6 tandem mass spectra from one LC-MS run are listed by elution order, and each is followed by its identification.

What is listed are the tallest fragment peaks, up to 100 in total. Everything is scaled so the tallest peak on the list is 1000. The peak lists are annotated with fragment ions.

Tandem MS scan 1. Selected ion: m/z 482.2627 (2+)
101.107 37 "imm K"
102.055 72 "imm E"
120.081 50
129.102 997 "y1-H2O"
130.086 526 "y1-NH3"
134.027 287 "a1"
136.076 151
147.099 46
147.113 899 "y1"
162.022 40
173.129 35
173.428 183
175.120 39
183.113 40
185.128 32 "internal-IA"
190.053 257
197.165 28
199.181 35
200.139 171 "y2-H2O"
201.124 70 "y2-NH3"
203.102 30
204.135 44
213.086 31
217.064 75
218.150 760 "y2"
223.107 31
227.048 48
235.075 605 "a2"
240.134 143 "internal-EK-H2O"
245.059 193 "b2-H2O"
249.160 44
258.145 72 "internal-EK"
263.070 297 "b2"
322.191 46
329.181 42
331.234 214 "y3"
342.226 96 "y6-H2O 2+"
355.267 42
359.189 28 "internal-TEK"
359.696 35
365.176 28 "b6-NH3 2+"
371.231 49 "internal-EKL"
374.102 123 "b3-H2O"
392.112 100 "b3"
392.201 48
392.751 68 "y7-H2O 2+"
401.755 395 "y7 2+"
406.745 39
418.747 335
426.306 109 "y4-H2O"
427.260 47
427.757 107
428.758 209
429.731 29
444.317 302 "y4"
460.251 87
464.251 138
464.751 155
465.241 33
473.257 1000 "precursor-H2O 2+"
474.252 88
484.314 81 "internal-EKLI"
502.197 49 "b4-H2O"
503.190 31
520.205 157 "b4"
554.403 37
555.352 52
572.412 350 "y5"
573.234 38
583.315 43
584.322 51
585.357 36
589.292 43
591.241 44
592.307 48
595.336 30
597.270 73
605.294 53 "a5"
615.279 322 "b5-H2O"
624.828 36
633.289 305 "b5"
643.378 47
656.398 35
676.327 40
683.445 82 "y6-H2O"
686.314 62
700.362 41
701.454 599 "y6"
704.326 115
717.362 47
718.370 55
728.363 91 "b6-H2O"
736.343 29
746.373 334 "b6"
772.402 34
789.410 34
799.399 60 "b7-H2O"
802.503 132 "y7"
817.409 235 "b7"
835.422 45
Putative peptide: C[+58.0055]TEKLIAK
Match probability: 0.90

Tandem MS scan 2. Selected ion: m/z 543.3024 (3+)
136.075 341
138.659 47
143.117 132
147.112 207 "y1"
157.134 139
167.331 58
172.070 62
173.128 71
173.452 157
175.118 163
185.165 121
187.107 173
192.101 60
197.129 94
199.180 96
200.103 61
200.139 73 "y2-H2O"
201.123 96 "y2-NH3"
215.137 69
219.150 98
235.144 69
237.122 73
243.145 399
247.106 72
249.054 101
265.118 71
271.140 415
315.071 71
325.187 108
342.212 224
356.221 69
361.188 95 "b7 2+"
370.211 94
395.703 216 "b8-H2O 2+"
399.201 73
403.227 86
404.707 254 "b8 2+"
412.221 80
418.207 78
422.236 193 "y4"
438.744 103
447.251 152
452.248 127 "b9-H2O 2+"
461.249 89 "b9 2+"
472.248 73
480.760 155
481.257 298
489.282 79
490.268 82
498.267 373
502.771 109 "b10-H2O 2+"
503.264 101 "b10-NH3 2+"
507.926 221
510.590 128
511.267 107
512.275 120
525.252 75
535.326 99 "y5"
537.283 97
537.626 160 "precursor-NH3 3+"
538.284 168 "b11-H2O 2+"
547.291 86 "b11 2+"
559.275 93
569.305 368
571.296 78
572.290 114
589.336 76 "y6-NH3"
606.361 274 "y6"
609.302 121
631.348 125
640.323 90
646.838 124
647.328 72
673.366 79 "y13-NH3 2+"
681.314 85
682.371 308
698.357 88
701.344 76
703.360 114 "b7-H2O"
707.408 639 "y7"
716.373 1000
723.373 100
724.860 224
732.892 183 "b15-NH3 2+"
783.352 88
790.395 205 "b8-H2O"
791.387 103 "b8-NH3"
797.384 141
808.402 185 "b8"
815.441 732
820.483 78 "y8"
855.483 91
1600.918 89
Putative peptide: AGHRPTTSITAIFGAK
Match probability: 0.90
Mods: none
Bonds covered: 7 of 15
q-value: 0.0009
Order not shown by the fragments: A1-T7, F13-A15

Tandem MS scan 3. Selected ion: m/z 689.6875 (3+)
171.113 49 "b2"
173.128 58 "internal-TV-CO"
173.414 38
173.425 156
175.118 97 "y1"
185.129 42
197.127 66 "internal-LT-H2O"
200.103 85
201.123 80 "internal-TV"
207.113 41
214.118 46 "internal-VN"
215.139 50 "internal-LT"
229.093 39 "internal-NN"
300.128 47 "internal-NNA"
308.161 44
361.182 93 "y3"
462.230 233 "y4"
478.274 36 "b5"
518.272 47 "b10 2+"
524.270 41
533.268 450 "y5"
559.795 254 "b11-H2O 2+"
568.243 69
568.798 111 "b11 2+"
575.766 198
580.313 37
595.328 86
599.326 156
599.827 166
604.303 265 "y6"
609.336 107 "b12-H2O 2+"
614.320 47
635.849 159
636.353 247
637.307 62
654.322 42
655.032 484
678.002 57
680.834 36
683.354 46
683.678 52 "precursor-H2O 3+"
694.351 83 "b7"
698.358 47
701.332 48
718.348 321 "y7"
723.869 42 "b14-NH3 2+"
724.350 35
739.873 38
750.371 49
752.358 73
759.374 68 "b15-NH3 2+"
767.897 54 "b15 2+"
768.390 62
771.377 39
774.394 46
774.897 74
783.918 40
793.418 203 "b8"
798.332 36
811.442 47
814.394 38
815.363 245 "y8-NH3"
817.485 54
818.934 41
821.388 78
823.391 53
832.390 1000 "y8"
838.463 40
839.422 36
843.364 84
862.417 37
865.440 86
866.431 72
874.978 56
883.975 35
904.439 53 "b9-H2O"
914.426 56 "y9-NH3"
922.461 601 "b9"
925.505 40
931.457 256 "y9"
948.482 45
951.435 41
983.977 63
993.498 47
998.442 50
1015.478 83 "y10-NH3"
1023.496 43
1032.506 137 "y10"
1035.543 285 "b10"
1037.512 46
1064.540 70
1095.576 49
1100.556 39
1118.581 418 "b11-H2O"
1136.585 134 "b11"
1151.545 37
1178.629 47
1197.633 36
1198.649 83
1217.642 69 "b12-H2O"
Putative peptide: AVIGHTDVELTVNNAATGER
Match probability: 0.99
Mods: none
Bonds covered: 14 of 19
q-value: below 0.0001
Order not shown by the fragments: A1-V2, I3-H5, T6-D7, G18-E19

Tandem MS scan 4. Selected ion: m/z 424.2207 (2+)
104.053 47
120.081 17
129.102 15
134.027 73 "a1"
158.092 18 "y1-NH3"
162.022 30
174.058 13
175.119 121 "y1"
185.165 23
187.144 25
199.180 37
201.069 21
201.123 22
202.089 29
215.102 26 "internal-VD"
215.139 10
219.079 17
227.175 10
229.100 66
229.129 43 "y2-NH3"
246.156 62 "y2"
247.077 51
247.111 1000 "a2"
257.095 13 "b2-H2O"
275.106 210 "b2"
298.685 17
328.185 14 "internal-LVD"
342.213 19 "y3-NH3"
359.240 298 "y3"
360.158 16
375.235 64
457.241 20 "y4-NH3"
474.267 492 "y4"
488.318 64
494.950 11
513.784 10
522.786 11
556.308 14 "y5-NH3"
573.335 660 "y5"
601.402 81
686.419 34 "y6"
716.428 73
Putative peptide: C[+58.0055]LVDIAR
Match probability: 0.90

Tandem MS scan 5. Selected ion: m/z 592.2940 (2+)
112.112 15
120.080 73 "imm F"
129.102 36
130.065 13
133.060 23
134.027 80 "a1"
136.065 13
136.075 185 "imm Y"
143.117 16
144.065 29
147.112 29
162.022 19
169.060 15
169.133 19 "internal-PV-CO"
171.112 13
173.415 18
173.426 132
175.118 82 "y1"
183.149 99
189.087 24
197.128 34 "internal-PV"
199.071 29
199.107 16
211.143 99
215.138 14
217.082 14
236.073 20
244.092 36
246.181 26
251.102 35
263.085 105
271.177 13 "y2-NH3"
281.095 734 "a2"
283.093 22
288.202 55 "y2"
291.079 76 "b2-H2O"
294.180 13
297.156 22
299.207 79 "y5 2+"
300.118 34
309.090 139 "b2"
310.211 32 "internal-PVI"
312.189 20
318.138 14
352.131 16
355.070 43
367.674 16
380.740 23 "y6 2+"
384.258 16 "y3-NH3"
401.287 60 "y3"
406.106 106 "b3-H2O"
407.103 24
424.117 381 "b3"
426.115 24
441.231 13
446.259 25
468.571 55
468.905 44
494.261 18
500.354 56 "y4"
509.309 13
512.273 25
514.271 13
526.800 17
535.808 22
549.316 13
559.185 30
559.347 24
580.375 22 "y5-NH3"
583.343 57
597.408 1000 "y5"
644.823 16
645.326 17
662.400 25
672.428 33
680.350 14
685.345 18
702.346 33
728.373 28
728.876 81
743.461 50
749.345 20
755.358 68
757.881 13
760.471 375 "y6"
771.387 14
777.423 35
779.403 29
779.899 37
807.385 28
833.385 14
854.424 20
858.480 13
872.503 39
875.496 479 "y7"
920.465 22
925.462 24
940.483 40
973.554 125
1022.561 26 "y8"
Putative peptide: C[+58.0055]FDYPVIIR
Match probability: 0.90

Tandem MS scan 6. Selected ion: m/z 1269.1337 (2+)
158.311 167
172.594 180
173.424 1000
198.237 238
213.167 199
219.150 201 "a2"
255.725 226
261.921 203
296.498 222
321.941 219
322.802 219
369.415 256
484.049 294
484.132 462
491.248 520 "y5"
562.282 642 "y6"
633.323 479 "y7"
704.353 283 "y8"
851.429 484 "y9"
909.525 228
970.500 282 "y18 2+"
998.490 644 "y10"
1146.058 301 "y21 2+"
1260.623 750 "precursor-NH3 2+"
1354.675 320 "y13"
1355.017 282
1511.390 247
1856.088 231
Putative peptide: VFSTYTQEQVDKIFFAAASAADK
Match probability: 0.90
Mods: none
Bonds covered: 9 of 22
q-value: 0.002
Order not shown by the fragments: V1-F2, S3-Y5, T6-V10, D11-I13, S19-K23

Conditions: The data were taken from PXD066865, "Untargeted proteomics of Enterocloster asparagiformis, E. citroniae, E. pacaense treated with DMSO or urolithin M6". Experimental condition: material: cell lysate; treatment: vehicle (DMSO); time: 4 h. The digestion used trypsin. For these measurements the instrument was Orbitrap Fusion.